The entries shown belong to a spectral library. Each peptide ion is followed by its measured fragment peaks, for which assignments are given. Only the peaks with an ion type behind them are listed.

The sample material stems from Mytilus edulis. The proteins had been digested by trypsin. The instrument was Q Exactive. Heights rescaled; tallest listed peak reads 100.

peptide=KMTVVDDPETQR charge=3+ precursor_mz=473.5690
• (102.055,29) [Imm-E]
• (175.118,77) [y1]
• (306.657,15) [y5-H2O++]
• (315.663,51) [y5++]
• (330.128,24) [VDD internal]
• (404.224,81) [y3]
• (460.257,32) [b4]
• (515.255,38) [y4-H2O]
• (533.265,74) [y4]
• (630.317,100) [y5]
• (674.352,17) [b6]
• (789.374,31) [b7]
Chance of being right: 99%

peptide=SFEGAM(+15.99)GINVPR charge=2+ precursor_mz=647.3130
• (102.055,7) [Imm-E]
• (120.080,26) [Imm-F]
• (175.118,16) [y1]
• (207.112,100) [a2]
• (235.106,30) [b2]
• (255.144,9) [y2-NH3]
• (272.170,37) [y2]
• (371.238,6) [y3]
• (485.281,26) [y4]
• (598.359,6) [y5]
• (655.386,40) [y6]
• (738.423,23) [y7-CH4SO]
• (802.425,13) [y7]
• (809.465,9) [y8-CH4SO]
• (866.480,40) [y9-CH4SO]
• (930.482,23) [y9]
• (995.520,22) [y10-CH4SO]
• (1059.517,14) [y10]
Chance of being right: 99%

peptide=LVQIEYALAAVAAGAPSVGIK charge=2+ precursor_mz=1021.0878
• (213.159,6) [b2]
• (242.150,7) [QI internal]
• (317.217,15) [y3]
• (341.181,9) [PSVG internal]
• (341.217,38) [b3]
• (477.231,7) [IEYA internal]
• (600.370,100) [y6]
• (671.403,14) [y7]
• (728.428,49) [y8]
• (799.465,46) [y9]
• (817.441,18) [b7]
• (870.503,50) [y10]
• (930.522,14) [b8]
• (969.570,41) [y11]
• (1001.560,7) [b9]
• (1040.611,39) [y12]
• (1072.597,6) [b10]
• (1111.642,40) [y13]
• (1224.715,36) [y14]
• (1295.765,15) [y15]
• (1458.841,21) [y16]
• (1587.867,7) [y17]
Chance of being right: 99%